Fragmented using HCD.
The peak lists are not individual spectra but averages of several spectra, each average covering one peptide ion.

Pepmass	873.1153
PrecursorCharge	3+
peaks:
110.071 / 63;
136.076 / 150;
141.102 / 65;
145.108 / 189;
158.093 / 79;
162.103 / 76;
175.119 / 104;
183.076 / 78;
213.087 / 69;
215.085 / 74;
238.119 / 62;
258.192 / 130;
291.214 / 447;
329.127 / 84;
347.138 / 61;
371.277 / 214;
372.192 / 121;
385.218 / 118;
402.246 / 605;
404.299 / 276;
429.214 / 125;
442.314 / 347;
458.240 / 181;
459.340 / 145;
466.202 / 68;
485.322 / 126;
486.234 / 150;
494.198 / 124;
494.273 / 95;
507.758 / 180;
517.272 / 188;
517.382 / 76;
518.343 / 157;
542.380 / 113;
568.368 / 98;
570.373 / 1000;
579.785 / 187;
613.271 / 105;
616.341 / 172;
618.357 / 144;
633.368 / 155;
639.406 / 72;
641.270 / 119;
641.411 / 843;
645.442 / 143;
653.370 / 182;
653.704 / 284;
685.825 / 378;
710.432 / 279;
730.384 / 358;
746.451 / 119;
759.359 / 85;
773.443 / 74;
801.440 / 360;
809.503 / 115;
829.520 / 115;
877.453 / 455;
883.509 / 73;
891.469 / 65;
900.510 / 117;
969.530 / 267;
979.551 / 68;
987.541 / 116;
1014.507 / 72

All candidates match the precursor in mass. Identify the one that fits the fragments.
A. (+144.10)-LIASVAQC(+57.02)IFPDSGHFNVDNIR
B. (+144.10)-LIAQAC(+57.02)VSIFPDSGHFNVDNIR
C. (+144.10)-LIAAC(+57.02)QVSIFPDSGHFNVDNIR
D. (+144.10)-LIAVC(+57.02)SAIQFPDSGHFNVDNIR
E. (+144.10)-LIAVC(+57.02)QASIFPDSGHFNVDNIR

Option B.

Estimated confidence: 99%
Matched peaks: 175.119 (y1), 402.246 (y3), 517.272 (y4), 616.341 (y5), 730.384 (y6), 877.453 (y7), 1014.507 (y8), 507.758 (y8^2+), 579.785 (y10^2+), 685.825 (y12^2+), 759.359 (y13^2+), 258.192 (b1), 371.277 (b2), 442.314 (b3), 570.373 (b4), 641.411 (b5), 801.440 (b6), 900.510 (b7), 987.541 (b8), 158.093 (y1-NH3), 385.218 (y3-NH3), 969.530 (b8-H2O), 542.380 (a4), 773.443 (a6), 213.087 (int PD), 329.127 (int C(+57.02)VS-H2O), 347.138 (int C(+57.02)VS), 494.198 (int PDSGH), 641.270 (int PDSGHF), 110.071 (immonium H), 145.108 (tag ion)